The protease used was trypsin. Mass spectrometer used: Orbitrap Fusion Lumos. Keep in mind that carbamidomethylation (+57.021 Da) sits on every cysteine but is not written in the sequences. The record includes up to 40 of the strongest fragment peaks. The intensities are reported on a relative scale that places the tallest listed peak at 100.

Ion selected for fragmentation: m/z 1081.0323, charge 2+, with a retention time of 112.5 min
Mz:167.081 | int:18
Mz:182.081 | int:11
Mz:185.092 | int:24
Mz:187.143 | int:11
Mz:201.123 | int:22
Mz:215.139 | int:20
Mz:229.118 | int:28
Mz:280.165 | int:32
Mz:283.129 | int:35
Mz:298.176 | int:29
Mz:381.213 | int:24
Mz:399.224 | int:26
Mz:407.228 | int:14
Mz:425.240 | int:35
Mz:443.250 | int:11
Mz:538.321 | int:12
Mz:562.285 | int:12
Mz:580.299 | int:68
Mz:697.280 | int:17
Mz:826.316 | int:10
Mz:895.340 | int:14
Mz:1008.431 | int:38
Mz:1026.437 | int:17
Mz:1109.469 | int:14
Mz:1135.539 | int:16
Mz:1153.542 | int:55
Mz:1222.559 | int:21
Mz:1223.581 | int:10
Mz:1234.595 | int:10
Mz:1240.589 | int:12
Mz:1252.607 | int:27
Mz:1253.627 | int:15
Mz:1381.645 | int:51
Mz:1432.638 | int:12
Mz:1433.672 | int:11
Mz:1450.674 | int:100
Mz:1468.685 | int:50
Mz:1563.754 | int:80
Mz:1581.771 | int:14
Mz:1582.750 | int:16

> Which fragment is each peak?
167.081 is PS-H2O internal | 182.081 is y1 | 185.092 is PS internal | 187.143 is IT-CO internal | 201.123 is a2 | 215.139 is IT internal | 229.118 is b2 | 280.165 is SIP-H2O internal | 283.129 is y2 | 298.176 is SIP internal | 399.224 is PSLT internal | 425.240 is b4-H2O | 443.250 is b4 | 538.321 is b5-H2O | 562.285 is y5-H2O | 580.299 is y5 | 1135.539 is b10-H2O | 1153.542 is b10 | 1234.595 is b11-H2O | 1252.607 is b11 | 1381.645 is b12 | 1450.674 is b13-H2O | 1468.685 is b13 | 1563.754 is b14-H2O | 1581.771 is b14

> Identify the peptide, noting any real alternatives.
EVITITDDEHVESIPSLTY 0.99

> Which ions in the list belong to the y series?
y1, y2 and y5.